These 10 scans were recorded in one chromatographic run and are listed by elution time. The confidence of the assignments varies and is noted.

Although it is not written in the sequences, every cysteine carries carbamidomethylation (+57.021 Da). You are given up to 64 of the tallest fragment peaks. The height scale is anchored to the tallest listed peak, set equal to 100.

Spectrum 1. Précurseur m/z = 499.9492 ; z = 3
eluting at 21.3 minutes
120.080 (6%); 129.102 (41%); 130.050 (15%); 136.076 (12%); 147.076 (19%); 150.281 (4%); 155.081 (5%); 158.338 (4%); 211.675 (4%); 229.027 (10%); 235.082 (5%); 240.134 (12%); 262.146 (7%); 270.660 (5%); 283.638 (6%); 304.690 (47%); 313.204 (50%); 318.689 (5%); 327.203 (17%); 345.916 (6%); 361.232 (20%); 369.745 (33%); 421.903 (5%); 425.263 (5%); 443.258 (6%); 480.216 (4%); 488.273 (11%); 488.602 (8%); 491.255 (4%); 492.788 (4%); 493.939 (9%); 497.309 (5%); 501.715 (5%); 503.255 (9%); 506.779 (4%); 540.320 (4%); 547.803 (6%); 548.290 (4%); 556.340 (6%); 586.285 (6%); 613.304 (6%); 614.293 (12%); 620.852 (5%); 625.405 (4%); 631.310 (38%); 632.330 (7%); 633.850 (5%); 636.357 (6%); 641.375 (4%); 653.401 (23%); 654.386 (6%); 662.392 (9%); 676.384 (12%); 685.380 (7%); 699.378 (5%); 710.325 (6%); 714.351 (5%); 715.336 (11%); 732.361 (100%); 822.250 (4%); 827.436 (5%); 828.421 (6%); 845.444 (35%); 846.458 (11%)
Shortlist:
1. KEKGPILTQREAQ - 99%
Elemental formula: C64H112N20O21 | Precursor error: -3.5 ppm | Intensity explained: 52% | Protein match: Ankyrin-2 (ANK2, Q01484)
Peak annotations: 130.05 [y(1)-NH3], 147.08 [y(1)], 155.08 [internal GP], 240.13 [b(2)-H2O], 262.15 [b(5)-NH3++], 270.66 [b(5)++], 318.69 [b(6)-NH3++], 327.20 [b(6)++], 425.26 [b(8)-H2O++], 443.26 [b(4)], 493.94 [precursor-H2O+++], 503.26 [y(4)], 540.32 [b(5)], 547.80 [y(10)-H2O++], 548.29 [y(10)-NH3++], 613.30 [y(5)-H2O], 614.29 [y(5)-NH3], 620.85 [y(11)++], 625.41 [a(6)], 631.31 [y(5)], 653.40 [b(6)], 676.38 [b(12)++], 685.38 [y(12)++], 714.35 [y(6)-H2O], 715.34 [y(6)-NH3], 732.36 [y(6)], 827.44 [y(7)-H2O], 828.42 [y(7)-NH3], 845.44 [y(7)]

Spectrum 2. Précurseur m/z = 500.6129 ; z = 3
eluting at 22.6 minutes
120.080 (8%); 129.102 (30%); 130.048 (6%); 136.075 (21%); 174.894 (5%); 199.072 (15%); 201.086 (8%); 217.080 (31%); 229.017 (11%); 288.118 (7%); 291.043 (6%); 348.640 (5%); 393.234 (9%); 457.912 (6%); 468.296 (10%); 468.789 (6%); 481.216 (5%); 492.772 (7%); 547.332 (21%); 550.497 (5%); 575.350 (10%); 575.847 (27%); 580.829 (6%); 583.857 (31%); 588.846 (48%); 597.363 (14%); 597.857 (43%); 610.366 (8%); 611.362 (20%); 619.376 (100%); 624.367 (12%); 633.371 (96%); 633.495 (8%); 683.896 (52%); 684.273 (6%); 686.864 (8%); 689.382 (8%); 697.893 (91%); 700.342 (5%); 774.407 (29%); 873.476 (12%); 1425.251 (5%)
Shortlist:
1. KRGQRLPVTGTAES - 90%
Elemental formula: C62H110N22O21 | Precursor error: -3.1 ppm | Intensity explained: 44% | Protein match: Ankyrin-2 (ANK2, Q01484)
Peak annotations: 201.09 [internal AE], 217.08 [y(2)-H2O], 288.12 [y(3)-H2O], 457.91 [y(13)+++], 468.30 [b(8)++], 547.33 [b(10)++], 588.85 [b(11)-H2O++], 597.86 [b(11)++], 624.37 [b(12)-H2O++], 633.37 [b(12)++], 689.38 [b(13)-NH3++], 697.89 [b(13)++]

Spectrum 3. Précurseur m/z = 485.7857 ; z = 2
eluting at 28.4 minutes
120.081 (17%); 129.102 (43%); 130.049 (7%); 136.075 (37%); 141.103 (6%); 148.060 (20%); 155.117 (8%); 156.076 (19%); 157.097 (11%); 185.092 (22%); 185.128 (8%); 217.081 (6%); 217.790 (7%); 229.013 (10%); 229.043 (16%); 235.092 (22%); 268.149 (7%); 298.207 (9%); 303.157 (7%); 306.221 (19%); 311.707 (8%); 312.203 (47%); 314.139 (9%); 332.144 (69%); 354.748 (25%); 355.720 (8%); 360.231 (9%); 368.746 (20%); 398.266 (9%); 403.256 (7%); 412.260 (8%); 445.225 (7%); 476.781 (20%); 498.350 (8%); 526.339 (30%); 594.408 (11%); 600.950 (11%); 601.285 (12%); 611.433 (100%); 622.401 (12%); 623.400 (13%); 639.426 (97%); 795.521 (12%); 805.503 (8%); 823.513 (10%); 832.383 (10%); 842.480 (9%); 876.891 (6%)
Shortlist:
1. KRIQLPSE - 99%
Elemental formula: C42H75N13O13 | Precursor error: -4.0 ppm | Intensity explained: 59% | Protein match: Gamma-aminobutyric acid receptor-associated protein-like 2 (GABARAPL2, P60520)
Peak annotations: 130.05 [y(1)-H2O], 148.06 [y(1)], 157.10 [internal PS-CO], 185.09 [internal PS], 217.08 [y(2)-H2O], 235.09 [y(2)], 311.71 [b(5)-NH3++], 314.14 [y(3)-H2O], 332.14 [y(3)], 360.23 [b(6)-NH3++], 368.75 [b(6)++], 403.26 [b(7)-H2O++], 412.26 [b(7)++], 445.23 [y(4)], 476.78 [precursor-H2O++], 498.35 [a(4)], 526.34 [b(4)], 611.43 [a(5)], 622.40 [b(5)-NH3], 639.43 [b(5)], 795.52 [a(7)], 805.50 [b(7)-H2O], 823.51 [b(7)], 842.48 [y(7)]

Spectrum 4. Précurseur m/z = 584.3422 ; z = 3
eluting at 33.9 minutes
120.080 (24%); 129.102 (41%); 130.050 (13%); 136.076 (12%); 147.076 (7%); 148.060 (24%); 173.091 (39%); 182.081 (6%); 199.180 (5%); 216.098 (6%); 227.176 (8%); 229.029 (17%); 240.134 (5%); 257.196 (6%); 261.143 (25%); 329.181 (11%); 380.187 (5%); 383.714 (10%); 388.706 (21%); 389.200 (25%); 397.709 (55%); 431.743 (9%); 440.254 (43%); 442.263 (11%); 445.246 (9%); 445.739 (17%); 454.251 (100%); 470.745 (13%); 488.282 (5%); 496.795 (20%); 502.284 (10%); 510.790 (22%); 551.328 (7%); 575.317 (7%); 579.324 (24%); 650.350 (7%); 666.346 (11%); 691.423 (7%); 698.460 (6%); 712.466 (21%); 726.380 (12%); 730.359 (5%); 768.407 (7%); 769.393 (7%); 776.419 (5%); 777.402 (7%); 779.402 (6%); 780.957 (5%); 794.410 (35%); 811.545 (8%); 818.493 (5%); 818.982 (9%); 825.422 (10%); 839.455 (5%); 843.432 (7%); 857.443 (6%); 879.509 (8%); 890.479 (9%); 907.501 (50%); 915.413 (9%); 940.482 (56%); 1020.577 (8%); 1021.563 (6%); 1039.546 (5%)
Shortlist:
1. KKLIGTAVPQRTSPTGP - 90%
Elemental formula: C77H135N23O23 | Precursor error: -3.1 ppm | Intensity explained: 21% | Protein match: Microtubule-associated protein RP/EB family member 3 (MAPRE3, Q9UPY8)
Peak annotations: 129.10 [b(2)++], 173.09 [y(2)], 257.20 [b(2)], 470.75 [y(9)++], 712.47 [b(7)], 780.96 [b(15)-H2O++], 811.55 [b(8)], 825.42 [y(8)-H2O], 843.43 [y(8)], 940.48 [y(9)], 1039.55 [y(10)]
Another precursor seems to contribute: KEAIHSQLLE, 2+, precursor 584.32. Ions: 148.06 [y(1)], 261.14 [y(2)], 329.18 [b(3)], 442.26 [b(4)], 502.28 [y(4)], 579.32 [b(5)], 726.38 [y(6)], 794.41 [b(7)], 839.46 [y(7)], 907.50 [b(8)], 1020.58 [b(9)]

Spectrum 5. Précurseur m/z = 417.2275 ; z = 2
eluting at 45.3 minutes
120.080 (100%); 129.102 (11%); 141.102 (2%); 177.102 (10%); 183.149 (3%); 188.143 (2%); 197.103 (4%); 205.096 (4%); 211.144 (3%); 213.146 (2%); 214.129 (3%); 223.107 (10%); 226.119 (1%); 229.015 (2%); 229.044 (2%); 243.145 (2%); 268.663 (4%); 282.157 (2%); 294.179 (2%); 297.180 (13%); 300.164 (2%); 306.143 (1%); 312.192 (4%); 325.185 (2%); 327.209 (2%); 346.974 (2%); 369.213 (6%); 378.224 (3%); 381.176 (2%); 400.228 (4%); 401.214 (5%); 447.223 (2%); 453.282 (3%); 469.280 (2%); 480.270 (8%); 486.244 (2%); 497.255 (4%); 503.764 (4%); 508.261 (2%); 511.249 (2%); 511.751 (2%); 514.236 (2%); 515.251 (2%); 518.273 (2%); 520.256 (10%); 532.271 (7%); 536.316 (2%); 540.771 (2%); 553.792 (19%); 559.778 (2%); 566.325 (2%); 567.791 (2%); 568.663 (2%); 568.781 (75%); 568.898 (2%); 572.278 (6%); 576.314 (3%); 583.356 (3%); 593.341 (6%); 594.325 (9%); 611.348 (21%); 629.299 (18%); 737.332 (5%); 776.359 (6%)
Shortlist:
1. KNPITGFG - 90%
Elemental formula: C38H60N10O11 | Precursor error: -4.6 ppm | Intensity explained: 41%
Peak annotations: 120.08 [F immonium], 205.10 [y(2)-H2O], 223.11 [y(2)], 226.12 [b(2)-NH3], 243.15 [b(2)], 268.66 [b(5)-H2O++], 294.18 [internal PIT-H2O], 306.14 [internal TGF], 312.19 [internal PIT], 325.19 [internal NPI], 369.21 [internal PITG], 381.18 [y(4)], 453.28 [b(4)], 536.32 [b(5)-H2O], 583.36 [a(6)], 593.34 [b(6)-H2O], 594.33 [b(6)-NH3], 611.35 [b(6)]

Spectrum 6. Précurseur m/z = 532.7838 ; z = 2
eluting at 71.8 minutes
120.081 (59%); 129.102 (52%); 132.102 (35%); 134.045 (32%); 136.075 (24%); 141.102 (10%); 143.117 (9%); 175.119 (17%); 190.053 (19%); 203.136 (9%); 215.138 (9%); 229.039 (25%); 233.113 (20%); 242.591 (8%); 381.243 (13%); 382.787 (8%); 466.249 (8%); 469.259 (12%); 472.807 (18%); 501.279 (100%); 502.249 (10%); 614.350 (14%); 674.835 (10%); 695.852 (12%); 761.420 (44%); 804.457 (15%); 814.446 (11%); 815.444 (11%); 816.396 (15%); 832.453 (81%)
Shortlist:
1. KLSVEGFAVD - 90%
Elemental formula: C48H77N11O16 | Precursor error: -1.8 ppm | Intensity explained: 40% | Protein match: Puromycin-sensitive aminopeptidase (NPEPPS, P55786)
Peak annotations: 120.08 [F immonium], 134.05 [y(1)], 233.11 [y(2)], 614.35 [b(6)], 761.42 [b(7)], 804.46 [a(8)], 814.45 [b(8)-H2O], 815.44 [b(8)-H2O 13C], 832.45 [b(8)]

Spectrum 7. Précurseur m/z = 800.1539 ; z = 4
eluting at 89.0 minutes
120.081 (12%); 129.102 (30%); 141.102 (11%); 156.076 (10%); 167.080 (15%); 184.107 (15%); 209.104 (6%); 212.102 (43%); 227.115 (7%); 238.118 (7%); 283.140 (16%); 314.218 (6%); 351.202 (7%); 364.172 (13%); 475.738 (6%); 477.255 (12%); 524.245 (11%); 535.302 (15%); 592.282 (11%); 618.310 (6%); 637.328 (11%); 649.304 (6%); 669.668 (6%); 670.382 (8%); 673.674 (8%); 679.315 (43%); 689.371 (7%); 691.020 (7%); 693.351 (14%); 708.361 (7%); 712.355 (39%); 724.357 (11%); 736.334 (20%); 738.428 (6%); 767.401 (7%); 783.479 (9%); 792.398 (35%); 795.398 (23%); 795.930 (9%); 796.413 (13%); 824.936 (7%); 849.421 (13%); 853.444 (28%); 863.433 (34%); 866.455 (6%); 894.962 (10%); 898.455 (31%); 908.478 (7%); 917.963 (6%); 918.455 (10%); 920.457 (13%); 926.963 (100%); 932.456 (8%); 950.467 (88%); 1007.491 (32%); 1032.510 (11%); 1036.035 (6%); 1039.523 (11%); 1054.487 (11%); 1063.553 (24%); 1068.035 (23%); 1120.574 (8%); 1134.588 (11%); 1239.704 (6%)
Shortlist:
1. KM[Oxidation]VIDM[Oxidation]VLATDMSKHMTLLADLKTMVET - 60%
Peak annotations: 693.35 [b(18)+++], 708.36 [y(6)], 849.42 [b(7)], 918.46 [y(8)-H2O], 932.46 [b(16)++], 1007.49 [y(9)], 1032.51 [y(18)++], 1039.52 [b(18)++], 1120.57 [y(10)], 1134.59 [b(10)]

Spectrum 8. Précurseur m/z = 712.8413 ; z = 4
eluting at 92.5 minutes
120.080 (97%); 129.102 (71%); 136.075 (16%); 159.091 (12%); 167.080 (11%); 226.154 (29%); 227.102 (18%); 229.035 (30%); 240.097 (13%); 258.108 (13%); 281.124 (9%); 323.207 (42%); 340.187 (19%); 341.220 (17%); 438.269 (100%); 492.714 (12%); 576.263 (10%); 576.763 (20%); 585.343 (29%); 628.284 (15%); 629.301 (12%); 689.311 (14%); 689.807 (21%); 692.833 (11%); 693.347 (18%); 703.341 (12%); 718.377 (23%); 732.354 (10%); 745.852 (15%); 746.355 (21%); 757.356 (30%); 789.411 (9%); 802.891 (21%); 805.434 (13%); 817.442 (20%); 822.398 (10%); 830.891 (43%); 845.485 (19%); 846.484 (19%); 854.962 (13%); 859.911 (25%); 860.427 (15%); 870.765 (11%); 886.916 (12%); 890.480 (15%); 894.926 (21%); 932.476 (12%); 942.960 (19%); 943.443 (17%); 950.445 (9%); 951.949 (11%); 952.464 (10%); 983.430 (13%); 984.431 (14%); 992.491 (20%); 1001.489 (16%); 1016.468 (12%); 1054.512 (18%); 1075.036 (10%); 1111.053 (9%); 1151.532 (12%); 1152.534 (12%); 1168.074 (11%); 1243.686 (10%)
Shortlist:
1. KPITDYVDQQFEQYFRDESGLNR - 90%
Elemental formula: C126H186N34O42 | Precursor error: -3.6 ppm | Intensity explained: 29% | Protein match: Septin-5 (SEPTIN5, Q99719)
Peak annotations: 120.08 [F immonium], 136.08 [Y immonium], 226.15 [b(2)], 692.83 [y(11)++], 718.38 [b(6)], 757.36 [y(12)++], 817.44 [b(7)], 830.89 [y(13)++], 894.93 [y(14)++], 932.48 [b(8)], 942.96 [b(15)-H2O++], 943.44 [b(15)-NH3++], 950.45 [y(15)-NH3++], 951.95 [b(15)++], 1016.47 [y(16)++]
Another precursor seems to contribute: KTHTCPPCPAPELLGGPSVFLFPPKP, 4+, precursor 711.87. Ions: 341.22 [y(3)], 438.27 [y(4)], 585.34 [y(5)], 628.28 [b(5)], 822.40 [b(7)]

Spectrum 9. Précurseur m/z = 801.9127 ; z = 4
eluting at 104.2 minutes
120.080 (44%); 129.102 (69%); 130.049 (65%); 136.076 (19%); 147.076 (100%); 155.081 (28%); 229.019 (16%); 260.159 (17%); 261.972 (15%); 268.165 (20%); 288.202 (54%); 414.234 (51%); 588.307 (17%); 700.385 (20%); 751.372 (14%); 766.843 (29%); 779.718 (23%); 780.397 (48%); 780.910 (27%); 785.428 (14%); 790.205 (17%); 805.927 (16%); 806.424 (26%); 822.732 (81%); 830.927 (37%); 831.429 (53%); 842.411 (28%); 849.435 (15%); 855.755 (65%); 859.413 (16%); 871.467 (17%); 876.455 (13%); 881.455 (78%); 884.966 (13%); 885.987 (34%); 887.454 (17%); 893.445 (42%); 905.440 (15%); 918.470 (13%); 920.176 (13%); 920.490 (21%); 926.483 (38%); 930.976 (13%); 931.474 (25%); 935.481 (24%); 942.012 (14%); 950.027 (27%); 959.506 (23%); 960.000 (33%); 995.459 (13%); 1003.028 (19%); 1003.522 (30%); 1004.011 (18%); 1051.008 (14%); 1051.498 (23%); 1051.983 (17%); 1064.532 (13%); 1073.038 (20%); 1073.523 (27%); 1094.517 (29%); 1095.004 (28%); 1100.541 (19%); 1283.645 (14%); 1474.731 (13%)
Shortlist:
1. KSQSSNDTFPTAMHIAAAIEVHEVLLPGLQ - 90%
Elemental formula: C141H226N38O45S | Precursor error: -2.1 ppm | Intensity explained: 32% | Protein match: Fumarate hydratase, mitochondrial (FH, P07954)
Peak annotations: 120.08 [F immonium], 130.05 [y(1)-NH3], 147.08 [y(1)], 260.16 [y(2)], 268.17 [internal LPG], 414.23 [y(4)], 766.84 [b(14)++], 779.72 [b(22)+++], 822.73 [b(23)+++], 855.76 [b(24)+++], 893.45 [b(25)+++], 995.46 [b(9)], 1051.01 [b(20)++], 1100.54 [b(21)++]

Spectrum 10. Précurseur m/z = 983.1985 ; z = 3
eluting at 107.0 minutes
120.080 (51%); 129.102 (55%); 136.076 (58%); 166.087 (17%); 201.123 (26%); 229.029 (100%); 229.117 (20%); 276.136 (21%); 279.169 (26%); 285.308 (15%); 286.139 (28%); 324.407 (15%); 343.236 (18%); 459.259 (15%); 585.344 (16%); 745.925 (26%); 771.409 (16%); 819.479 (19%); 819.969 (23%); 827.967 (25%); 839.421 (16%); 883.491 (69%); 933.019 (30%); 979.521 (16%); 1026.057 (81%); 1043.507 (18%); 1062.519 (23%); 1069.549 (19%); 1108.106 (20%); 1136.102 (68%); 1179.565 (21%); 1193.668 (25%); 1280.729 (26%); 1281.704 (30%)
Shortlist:
1. KTIVAINKDPEAPIFQVADYGIVADLF - 90%
Elemental formula: C138H215N31O40 | Precursor error: -0.2 ppm | Intensity explained: 54% | Protein match: Electron transfer flavoprotein subunit alpha, mitochondrial (ETFA, P13804)
Peak annotations: 120.08 [F immonium], 136.08 [Y immonium], 166.09 [y(1)], 201.12 [internal DL-CO], 229.12 [internal DL], 279.17 [y(2)], 286.14 [internal VAD], 343.24 [b(3)], 745.93 [b(14)++], 819.48 [b(15)++], 883.49 [b(16)++], 933.02 [b(17)++], 1026.06 [b(19)++], 1136.10 [b(21)++], 1280.73 [b(12)]

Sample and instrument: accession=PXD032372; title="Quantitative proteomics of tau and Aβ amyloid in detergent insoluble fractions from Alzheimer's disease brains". Organism of origin: Homo sapiens. Recorded for this sample: material: frontal cortex; clinical group: Alzheimer's disease. The enzyme used for digestion was Lys-N. MS/MS on Orbitrap Eclipse, fragmentation by HCD.